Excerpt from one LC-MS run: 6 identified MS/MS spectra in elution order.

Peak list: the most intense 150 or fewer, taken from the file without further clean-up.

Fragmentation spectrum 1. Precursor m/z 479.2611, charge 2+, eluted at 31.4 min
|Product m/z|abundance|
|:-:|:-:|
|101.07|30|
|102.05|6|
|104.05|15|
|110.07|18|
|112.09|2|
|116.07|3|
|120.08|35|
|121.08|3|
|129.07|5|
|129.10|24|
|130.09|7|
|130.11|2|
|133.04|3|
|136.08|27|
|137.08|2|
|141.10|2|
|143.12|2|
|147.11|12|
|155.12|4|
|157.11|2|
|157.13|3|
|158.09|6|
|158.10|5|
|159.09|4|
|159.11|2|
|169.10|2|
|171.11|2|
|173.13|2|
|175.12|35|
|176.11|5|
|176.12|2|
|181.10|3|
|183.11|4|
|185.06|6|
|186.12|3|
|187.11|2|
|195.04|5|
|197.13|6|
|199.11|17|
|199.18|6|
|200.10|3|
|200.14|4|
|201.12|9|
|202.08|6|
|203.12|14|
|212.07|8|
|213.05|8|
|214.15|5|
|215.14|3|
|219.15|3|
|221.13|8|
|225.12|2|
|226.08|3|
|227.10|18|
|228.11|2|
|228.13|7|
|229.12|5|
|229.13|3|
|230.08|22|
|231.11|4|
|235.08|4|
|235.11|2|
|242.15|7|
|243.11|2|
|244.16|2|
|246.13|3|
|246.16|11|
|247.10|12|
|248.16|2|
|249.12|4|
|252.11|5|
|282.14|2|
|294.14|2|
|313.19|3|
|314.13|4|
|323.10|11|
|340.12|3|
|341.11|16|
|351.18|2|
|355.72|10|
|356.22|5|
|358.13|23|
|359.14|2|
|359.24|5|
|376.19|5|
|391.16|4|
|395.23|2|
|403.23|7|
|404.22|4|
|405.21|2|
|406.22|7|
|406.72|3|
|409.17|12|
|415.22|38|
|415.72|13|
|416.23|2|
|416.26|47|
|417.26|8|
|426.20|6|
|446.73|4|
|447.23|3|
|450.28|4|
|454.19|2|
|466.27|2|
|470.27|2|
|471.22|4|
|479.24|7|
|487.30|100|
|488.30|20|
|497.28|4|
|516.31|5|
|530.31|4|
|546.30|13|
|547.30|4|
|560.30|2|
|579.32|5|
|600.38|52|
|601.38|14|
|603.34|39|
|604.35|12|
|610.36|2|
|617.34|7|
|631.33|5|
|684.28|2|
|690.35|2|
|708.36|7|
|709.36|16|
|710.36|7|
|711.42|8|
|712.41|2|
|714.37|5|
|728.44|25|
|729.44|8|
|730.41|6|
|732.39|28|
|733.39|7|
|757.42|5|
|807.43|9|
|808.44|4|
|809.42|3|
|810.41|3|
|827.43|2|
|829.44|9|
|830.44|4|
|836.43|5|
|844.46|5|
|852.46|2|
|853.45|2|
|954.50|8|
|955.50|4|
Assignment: DNQIAGLAR (0.99)
Ion assignments:
487.30	y5
600.38	y6
416.26	y4
175.12	y1
101.07	immonium Q
728.44	y7
358.13	b3
230.08	b2
488.30	y5 iso1
341.11	b3-NH3
601.38	y6 iso1
246.16	y2
711.42	y7-NH3
212.07	b2-H2O
213.05	b2-NH3
417.26	y4 iso1
729.44	y7 iso1
242.15	int(IAG)
158.09	y1-NH3
202.08	a2
359.24	y3
471.22	b4
313.19	int(QIA)
340.12	b3-H2O
229.13	y2-NH3
176.12	y1 iso1
454.19	b4-NH3
112.09	immonium R-NH3
359.14	b3 iso1
470.27	y5-NH3
157.11	y1-H2O

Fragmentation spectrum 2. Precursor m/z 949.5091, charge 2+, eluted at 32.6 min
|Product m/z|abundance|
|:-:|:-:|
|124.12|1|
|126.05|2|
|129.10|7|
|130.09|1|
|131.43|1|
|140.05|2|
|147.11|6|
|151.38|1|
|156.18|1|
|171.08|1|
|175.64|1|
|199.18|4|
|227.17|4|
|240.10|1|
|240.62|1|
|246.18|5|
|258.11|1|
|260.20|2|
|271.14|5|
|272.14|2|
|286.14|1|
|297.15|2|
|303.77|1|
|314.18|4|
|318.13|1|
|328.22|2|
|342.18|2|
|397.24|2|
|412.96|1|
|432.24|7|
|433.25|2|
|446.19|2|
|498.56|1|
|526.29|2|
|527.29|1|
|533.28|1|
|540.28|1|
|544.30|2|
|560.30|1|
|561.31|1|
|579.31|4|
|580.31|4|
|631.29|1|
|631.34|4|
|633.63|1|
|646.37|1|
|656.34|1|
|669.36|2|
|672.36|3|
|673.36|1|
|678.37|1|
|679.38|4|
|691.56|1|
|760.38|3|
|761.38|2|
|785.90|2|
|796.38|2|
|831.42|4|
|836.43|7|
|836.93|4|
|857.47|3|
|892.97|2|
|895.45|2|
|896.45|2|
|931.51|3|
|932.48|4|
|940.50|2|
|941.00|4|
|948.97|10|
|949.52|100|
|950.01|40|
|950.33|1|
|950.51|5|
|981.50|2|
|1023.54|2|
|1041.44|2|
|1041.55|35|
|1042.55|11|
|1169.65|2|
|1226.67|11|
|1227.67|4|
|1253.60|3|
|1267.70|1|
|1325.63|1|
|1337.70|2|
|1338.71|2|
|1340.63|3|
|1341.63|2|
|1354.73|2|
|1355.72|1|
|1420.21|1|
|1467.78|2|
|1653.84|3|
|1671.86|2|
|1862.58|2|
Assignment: LLTSEQGKPLAEAQGEVK (0.90)
Ion assignments:
949.52	p^2
950.01	p^2 iso1
1041.55	y10
1042.55	y10 iso1
1226.67	y12
836.43	y16^2
129.10	y1-H2O
432.24	y4
147.11	y1
246.18	y2
950.51	p^2 iso2
941.00	p-NH3^2
631.34	y6
314.18	int(QGK)
836.93	y16^2 iso1
227.17	b2
199.18	a2
1227.67	y12 iso1
831.42	y8
760.38	y7
857.47	b8
1653.84	y16-H2O
672.36	b6
1169.65	y11
785.90	y15^2
1337.70	y13-NH3
1338.71	y13-NH3 iso1
1671.86	y16
1023.54	y10-H2O
1354.73	y13
892.97	y17^2
433.25	y4 iso1
940.50	p-H2O^2
397.24	b4-H2O
446.19	int(TSEQ)
544.30	b5
526.29	b5-H2O
328.22	b3
761.38	y7 iso1
561.31	b11-NH3^2
130.09	y1-NH3
560.30	y5
673.36	b6 iso1
258.11	int(EQ)
240.10	int(EQ-H2O)
318.13	int(TSE)
286.14	int(GEV)

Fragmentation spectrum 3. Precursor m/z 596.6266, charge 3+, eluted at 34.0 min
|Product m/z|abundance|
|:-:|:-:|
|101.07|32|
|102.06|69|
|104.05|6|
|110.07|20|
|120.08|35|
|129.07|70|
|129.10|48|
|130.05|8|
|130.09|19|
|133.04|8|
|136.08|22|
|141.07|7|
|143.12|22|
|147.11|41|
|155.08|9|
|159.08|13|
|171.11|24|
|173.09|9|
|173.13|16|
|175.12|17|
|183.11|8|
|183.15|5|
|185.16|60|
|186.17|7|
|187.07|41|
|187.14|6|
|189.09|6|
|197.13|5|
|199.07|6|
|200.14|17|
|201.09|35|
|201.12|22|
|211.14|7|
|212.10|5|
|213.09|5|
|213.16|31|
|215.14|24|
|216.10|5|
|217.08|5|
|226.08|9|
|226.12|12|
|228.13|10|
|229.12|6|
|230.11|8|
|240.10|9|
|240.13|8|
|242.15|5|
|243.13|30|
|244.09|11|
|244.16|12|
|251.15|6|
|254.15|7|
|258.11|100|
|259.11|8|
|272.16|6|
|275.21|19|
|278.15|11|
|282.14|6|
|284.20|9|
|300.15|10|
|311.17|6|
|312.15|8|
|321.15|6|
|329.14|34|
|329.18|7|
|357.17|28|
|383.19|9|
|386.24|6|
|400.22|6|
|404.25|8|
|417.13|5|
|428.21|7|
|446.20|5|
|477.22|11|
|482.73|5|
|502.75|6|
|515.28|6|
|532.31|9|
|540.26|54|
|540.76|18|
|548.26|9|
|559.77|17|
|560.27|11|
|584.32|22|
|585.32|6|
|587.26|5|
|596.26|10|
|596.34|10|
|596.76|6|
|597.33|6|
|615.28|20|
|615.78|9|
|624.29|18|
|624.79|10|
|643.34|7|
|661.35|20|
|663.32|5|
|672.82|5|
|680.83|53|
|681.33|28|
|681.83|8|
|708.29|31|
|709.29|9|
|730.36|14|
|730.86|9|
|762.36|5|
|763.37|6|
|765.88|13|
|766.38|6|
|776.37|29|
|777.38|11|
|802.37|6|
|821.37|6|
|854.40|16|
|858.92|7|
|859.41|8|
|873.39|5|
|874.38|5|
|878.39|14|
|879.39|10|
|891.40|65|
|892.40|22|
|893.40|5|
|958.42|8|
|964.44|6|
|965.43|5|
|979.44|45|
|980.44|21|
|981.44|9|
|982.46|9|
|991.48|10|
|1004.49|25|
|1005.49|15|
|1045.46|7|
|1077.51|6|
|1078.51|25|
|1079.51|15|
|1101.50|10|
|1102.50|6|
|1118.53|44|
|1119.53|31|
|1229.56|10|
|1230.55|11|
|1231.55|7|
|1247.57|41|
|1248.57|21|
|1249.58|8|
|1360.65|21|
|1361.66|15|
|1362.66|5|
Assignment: AGEAVLENLDDEQEKK (0.99)
Ion assignments:
258.11	b3
129.07	b2
102.06	immonium E
891.40	y7
185.16	int(VL-CO)
680.83	y11^2
129.10	y1-H2O
1118.53	y9
187.07	int(GE)
1247.57	y10
147.11	y1
201.09	int(EA)
329.14	b4
101.07	a2
213.16	int(VL)
1119.53	y9 iso1
243.13	int(LE)
776.37	y6
681.33	y11^2 iso1
357.17	int(LEN)
1004.49	y8
171.11	int(AV)
215.14	int(LE-CO)
143.12	int(AV-CO)
201.12	int(LD-CO)
892.40	y7 iso1
1248.57	y10 iso1
1360.65	y11
661.35	y5
615.28	y10-H2O^2
275.21	y2
130.09	y1-NH3
624.29	y10^2
200.14	int(NL-CO)
559.77	y9^2
1361.66	y11 iso1
1005.49	y8 iso1
730.36	y12^2
765.88	y13^2
159.08	int(GE-CO)
1230.55	y10-NH3
244.09	int(EN)
777.38	y6 iso1
560.27	y9^2 iso1
1229.56	y10-H2O
624.79	y10^2 iso1
228.13	int(NL)
1101.50	y9-NH3
300.15	int(EAV)
284.20	int(AVL)
532.31	y4
226.08	int(EN-H2O)
173.09	int(EA-CO)
615.78	y10-H2O^2 iso1
730.86	y12^2 iso1
240.10	b3-H2O
681.83	y11^2 iso2
230.11	a3
404.25	y3
1249.58	y10 iso2
859.41	y15^2 iso1
259.11	b3 iso1
643.34	y5-H2O
428.21	b5
186.17	int(VL-CO) iso1
1231.55	y10-NH3 iso1
858.92	y15^2
1102.50	y9-NH3 iso1
400.22	a5
515.28	y4-NH3
229.12	int(LD)
386.24	y3-H2O
502.75	y8^2
766.38	y13^2 iso1
282.14	int(EAV-H2O)
216.10	int(EN-CO)
1362.66	y11 iso2
446.20	y7^2
893.40	y7 iso2
874.38	y7-NH3
873.39	y7-H2O

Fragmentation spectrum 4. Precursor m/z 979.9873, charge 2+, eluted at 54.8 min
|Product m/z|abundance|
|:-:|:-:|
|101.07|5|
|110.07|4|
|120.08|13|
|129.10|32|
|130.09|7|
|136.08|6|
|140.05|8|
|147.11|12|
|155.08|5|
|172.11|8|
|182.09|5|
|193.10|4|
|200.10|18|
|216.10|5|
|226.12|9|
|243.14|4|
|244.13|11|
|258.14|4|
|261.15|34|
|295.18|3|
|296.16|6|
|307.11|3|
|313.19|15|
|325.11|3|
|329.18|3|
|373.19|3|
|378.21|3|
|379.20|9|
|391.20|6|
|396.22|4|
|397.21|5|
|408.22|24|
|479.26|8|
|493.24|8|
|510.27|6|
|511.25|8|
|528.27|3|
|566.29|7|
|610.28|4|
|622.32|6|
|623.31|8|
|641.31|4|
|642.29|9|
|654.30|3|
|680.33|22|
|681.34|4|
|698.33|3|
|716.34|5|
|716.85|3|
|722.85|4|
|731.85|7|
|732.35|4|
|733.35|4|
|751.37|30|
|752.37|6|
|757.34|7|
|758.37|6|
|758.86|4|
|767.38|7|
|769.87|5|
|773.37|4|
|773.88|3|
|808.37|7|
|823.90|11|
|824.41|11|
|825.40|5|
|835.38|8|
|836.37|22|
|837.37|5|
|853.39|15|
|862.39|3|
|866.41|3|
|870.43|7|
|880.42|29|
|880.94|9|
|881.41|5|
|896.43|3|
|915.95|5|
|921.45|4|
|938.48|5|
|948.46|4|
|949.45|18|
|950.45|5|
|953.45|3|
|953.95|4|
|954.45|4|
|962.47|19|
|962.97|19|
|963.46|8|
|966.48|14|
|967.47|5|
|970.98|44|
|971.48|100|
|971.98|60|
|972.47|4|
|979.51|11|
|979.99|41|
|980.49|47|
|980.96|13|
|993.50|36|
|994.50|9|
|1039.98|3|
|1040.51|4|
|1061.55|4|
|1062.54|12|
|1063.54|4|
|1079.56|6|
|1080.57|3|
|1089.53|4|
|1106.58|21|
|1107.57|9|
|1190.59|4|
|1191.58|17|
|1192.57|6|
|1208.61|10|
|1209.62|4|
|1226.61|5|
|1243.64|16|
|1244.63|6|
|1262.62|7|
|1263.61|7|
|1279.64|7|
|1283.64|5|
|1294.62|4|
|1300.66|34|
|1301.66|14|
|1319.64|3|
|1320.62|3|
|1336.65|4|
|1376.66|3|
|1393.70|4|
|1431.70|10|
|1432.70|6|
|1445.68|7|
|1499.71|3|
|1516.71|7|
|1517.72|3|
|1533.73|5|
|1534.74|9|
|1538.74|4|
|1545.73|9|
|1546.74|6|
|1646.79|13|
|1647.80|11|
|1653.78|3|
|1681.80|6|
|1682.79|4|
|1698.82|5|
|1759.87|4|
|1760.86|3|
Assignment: QALTNMGHILEAGGSAFNK (0.99)
Ion assignments:
971.48	p-NH3^2
971.98	p-NH3^2 iso1
980.49	p^2 iso1
970.98	p-H2O^2
979.99	p^2
993.50	y10
1300.66	y13
261.15	y2
129.10	y1-H2O
751.37	y8
880.42	y9
408.22	y3
680.33	y7
836.37	b8-NH3
1106.58	y11
949.45	b9-NH3
200.10	b2
1191.58	b11-NH3
1243.64	y12
313.19	b3
853.39	b8
1301.66	y13 iso1
966.48	b9
120.08	immonium F
1646.79	y16
147.11	y1
1062.54	b10-NH3
823.90	y16^2
1647.80	y16 iso1
824.41	y16^2 iso1
244.13	y2-NH3
1431.70	y14
1208.61	b11
1545.73	y15
994.50	y10 iso1
642.29	b6-NH3
1534.74	b16-NH3
623.31	y6
479.26	y4
511.25	b5-NH3
172.11	a2
835.38	b8-H2O
1262.62	b12-NH3
731.85	b15-H2O^2
1263.61	b12-NH3 iso1
1279.64	b12
767.38	b16-H2O^2
566.29	y5
130.09	y1-NH3
296.16	b3-NH3
622.32	y12^2
391.20	y3-NH3
510.27	b5-H2O
1681.80	b17-NH3
752.37	y8 iso1
1546.74	y15 iso1
1432.70	y14 iso1
1079.56	b10
397.21	b4-NH3
950.45	b9-NH3 iso1
938.48	a9
837.37	b8-NH3 iso1
881.41	y9 iso1
915.95	y18^2
1533.73	b16-H2O
1698.82	b17
1226.61	y12-NH3
825.40	a8
1283.64	y13-NH3
101.07	a1
716.34	b7
216.10	int(TN)
182.09	b2-H2O
773.37	y15^2
243.14	y2-H2O
1682.79	b17-NH3 iso1
1759.87	y17
641.31	b6-H2O
1061.55	b10-H2O
1190.59	b11-H2O
1063.54	b10-NH3 iso1
681.34	y7 iso1
1336.65	b13
1209.62	b11 iso1
110.07	immonium H
1393.70	b14
396.22	b4-H2O
948.46	b9-H2O
732.35	b15-H2O^2 iso1
1080.57	b10 iso1
1376.66	b14-NH3
528.27	b5
698.33	b7-H2O
773.88	y15^2 iso1
1319.64	b13-NH3
295.18	b3-H2O
329.18	int(LTN)

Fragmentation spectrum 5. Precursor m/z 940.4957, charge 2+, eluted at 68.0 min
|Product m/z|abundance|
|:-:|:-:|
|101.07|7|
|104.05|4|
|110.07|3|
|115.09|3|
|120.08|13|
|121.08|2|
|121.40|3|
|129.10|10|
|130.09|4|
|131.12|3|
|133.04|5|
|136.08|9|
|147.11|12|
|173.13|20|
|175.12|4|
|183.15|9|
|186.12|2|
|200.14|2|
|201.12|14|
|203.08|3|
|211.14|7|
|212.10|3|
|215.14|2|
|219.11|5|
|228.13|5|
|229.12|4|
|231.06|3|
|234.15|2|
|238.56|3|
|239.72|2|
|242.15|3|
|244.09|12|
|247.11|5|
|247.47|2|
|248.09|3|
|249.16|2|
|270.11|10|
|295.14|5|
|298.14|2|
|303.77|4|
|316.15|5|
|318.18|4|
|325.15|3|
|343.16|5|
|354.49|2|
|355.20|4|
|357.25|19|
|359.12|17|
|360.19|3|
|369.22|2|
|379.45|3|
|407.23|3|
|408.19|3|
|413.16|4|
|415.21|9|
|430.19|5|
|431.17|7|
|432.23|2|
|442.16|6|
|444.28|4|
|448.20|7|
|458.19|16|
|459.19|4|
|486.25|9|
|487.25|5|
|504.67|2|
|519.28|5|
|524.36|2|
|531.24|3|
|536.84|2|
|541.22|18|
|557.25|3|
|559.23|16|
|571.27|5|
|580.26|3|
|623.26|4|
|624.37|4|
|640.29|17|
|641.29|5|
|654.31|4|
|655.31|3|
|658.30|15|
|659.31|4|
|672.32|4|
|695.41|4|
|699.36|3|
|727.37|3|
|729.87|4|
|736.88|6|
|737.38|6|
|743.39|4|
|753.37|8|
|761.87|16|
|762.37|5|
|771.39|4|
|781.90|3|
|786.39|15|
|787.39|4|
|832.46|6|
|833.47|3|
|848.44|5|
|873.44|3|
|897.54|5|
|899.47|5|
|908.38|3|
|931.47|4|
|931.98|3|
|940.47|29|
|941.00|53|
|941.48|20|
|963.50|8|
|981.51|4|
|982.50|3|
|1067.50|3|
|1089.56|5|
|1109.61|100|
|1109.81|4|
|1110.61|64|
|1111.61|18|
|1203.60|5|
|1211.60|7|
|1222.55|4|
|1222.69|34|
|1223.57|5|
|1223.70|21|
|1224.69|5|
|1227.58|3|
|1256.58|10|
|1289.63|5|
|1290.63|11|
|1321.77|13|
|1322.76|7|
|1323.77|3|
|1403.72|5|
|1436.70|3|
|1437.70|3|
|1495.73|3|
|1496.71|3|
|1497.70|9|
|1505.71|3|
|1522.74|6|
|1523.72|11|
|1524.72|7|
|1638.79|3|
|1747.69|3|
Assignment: TVDDQVLPLISNVAHMK (0.90)
Ion assignments:
1109.61	y10
1110.61	y10 iso1
1222.69	y11
1223.70	y11 iso1
173.13	a2
541.22	b5-H2O
1111.61	y10 iso2
359.12	int(DDQ)
640.29	b6-H2O
458.19	int(VDDQ)
559.23	b5
658.30	b6
786.39	y7
201.12	b2
1321.77	y12
147.11	y1
244.09	int(DQ)
129.10	y1-H2O
415.21	y3
486.25	y4
183.15	int(LP-CO)
753.37	b7-H2O
431.17	b4
101.07	immonium Q
211.14	int(LP)
228.13	int(QV)
316.15	b3
343.16	int(DQV)
487.25	y4 iso1
641.29	b6-H2O iso1
624.37	int(PLISNV)
743.39	a7
459.19	int(VDDQ) iso1
659.31	b6 iso1
787.39	y7 iso1
413.16	b4-H2O
771.39	b7
104.05	immonium M
130.09	y1-NH3
699.36	y6
231.06	int(DD)
531.24	a5
110.07	immonium H
200.14	int(QV-CO)
298.14	b3-H2O

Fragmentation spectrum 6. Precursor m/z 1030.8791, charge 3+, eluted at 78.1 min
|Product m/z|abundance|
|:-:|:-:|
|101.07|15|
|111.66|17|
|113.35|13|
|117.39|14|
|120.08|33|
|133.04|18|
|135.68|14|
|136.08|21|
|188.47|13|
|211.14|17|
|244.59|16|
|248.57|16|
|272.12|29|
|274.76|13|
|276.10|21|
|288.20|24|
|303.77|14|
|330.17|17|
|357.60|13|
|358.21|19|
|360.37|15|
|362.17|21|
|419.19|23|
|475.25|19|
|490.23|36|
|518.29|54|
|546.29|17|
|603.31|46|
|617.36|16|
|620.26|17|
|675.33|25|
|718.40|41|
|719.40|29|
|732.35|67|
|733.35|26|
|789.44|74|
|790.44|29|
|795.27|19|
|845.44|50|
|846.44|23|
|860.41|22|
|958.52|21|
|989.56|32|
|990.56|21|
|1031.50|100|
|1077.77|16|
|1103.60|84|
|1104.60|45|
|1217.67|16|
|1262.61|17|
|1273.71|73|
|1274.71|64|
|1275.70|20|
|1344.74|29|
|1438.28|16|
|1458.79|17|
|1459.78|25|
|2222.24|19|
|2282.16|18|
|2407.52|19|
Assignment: AFAEALEIIPYTLAENAGLNSIATVTELR (0.99)
Ion assignments:
1103.60	y10
789.44	y7
1273.71	y12
732.35	b7
1274.71	y12 iso1
518.29	y4
845.44	b8
603.31	b6
1104.60	y10 iso1
718.40	y6
490.23	b5
120.08	immonium F
989.56	y9
790.44	y7 iso1
272.12	int(AEA)
719.40	y6 iso1
1344.74	y13
733.35	b7 iso1
675.33	int(PYTLAE)
288.20	y2
419.19	b4
846.44	b8 iso1
958.52	b9
362.17	int(PYT)
990.56	y9 iso1
136.08	immonium Y
475.25	int(IPYT)
211.14	int(IP)
330.17	int(VTE)
1458.79	y14
617.36	y5

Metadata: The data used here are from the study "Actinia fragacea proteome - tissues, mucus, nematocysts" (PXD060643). Species sampled: Actinia fragacea. The sample: material: nematocysts; extract: SDT buffer protein extract, trypsin digest. The proteins underwent trypsin digestion. Measurements were performed with Q Exactive HF as the instrument.